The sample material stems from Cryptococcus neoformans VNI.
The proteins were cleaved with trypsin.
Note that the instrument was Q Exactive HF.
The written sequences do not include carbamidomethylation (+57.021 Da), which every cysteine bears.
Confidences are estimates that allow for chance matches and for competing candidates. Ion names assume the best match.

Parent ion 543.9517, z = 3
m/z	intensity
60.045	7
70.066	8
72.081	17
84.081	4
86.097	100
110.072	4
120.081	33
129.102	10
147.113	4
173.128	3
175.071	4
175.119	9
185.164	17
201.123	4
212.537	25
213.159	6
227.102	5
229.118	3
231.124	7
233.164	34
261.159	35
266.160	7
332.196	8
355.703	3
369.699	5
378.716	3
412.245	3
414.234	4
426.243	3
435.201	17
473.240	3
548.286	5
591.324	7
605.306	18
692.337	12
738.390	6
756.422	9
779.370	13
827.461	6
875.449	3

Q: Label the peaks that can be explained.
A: immonium L/I 86.097; FL internal 261.159; FL-CO internal 233.164; immonium F 120.081; y5 605.306; immonium V 72.081; y3 435.201; y7 779.370; y6 692.337; y1 175.119; immonium P 70.066; b2 266.160; b5 591.324; immonium S 60.045; b6 738.390; PE internal 227.102; y4 548.286; b6++ 369.699; LS internal 201.123; immonium K-NH3 84.081; SS internal 175.071; immonium H 110.072; LS-CO internal 173.128; b7++ 426.243; EV internal 229.118; PEVF internal 473.240

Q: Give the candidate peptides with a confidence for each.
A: KHPEVFLSSGIMER (prob. 99%)